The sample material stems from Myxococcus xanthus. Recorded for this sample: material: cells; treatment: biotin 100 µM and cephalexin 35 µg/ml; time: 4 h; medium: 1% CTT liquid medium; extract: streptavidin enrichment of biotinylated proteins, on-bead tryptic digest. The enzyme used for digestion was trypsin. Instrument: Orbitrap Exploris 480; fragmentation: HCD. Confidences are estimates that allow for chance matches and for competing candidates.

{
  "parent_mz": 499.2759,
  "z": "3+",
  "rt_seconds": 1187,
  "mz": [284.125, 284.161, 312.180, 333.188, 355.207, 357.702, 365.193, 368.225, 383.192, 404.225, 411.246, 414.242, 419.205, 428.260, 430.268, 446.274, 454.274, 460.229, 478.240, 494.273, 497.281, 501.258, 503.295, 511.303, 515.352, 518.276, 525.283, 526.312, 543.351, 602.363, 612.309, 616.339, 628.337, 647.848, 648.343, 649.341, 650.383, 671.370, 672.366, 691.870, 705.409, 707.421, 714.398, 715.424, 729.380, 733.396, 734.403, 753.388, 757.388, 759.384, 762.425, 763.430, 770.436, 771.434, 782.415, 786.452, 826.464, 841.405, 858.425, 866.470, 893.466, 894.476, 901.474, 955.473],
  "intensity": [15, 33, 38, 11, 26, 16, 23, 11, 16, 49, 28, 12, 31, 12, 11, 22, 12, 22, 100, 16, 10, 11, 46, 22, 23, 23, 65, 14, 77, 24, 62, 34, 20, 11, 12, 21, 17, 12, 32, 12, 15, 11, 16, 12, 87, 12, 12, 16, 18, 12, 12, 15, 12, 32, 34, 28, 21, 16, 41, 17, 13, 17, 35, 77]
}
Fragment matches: {"y3 +PM(ox)R": 419.205, "y4 +V": 518.276, "y6 +PV": 714.398, "y6^2": 357.702, "b5": 497.281, "b6 +D": 612.309, "b8 +LG": 782.415, "y3-CH4SO": 355.207, "y4-CH4SO": 454.274, "y7-CH4SO": 707.421, "b8-NH3^2": 383.192}
ID: RGPSVDLGPVVPM(ox)R (prob. 75%) / LAQQHALMVVATGR as its M+1 isotope (prob. 10%)
Neutral mass: 1494.806 Da
Probable co-eluting peptide: KLSTLPEGFNVHR [z=3] - y2 312.180, y3 411.246, b4 430.268, b5 543.351, y6 729.380, b8 826.464, y7 858.425, y8 955.473